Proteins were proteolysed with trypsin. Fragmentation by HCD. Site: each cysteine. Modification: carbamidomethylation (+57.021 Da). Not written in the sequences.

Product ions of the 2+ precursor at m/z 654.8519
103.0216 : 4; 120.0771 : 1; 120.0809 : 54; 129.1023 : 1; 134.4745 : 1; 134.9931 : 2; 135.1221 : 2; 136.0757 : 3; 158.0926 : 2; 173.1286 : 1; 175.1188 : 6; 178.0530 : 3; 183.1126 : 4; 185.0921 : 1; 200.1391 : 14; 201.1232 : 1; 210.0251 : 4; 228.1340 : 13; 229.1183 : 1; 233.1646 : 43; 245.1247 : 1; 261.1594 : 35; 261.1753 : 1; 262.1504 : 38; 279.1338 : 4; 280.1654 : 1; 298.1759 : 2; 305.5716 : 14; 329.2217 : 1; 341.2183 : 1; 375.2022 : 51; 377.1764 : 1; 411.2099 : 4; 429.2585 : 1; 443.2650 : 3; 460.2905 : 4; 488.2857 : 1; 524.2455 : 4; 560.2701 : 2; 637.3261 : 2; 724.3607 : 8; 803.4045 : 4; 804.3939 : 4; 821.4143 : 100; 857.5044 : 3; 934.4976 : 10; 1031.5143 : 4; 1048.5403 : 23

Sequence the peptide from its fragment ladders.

The precursor's neutral mass is 1307.689 Da, given m/z 654.8519 and charge 2+.

y series | from C-terminus | start H2O + H+ (19.018):
y1 175.1188: +156.1010 = R
y2 262.1504: +87.0316 = S
y3 377.1764: +115.0260 = D
y4 524.2455: +147.0691 = F
y5 637.3261: +113.0806 = L/I
y6 724.3607: +87.0346 = S
y7 821.4143: +97.0536 = P
y8 934.4976: +113.0833 = L/I
y9 1048.5403: +114.0427 = N
From the final y ion to the whole peptide (MH+): 260.16 = a gap, perhaps F + L/I

b series, N-terminal residue first, counted from a proton (1.007):
b2 261.1594: +260.1521 = a gap, perhaps F + L/I
b3 375.2022: +114.0428 = N
b4 488.2857: +113.0835 = L/I

That gives [260.1521 Da]NLPSLFDSR; these steps do not settle the rest. Leu and Ile weigh the same, so both are written L.

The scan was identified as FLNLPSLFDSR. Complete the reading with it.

The gap of 260.1521 is FL, calculated 260.152.
The peptide's calculated mass is 1307.687 Da.

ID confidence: 99%
Peak annotations: y7 at 821.4143, immonium F at 120.0809, b3 at 375.2022, a2 at 233.1646, y2 at 262.1504, b2 at 261.1594, y9 at 1048.5403, internal LN-CO at 200.1391, internal LN at 228.1340, y8 at 934.4976, y6 at 724.3607, y1 at 175.1188, y7^2+ at 411.2099, y7-NH3 at 804.3939, y9-NH3 at 1031.5143, a4 at 460.2905, y7-H2O at 803.4045, y4 at 524.2455, internal SL-H2O at 183.1126, internal LPS at 298.1759, y5 at 637.3261, internal PSLFD at 560.2701, y1-NH3 at 158.0926, internal LNL at 341.2183, y3 at 377.1764, b4 at 488.2857, internal SL at 201.1232, internal PS at 185.0921, internal SL-CO at 173.1286, internal LPS-H2O at 280.1654, y2-NH3 at 245.1247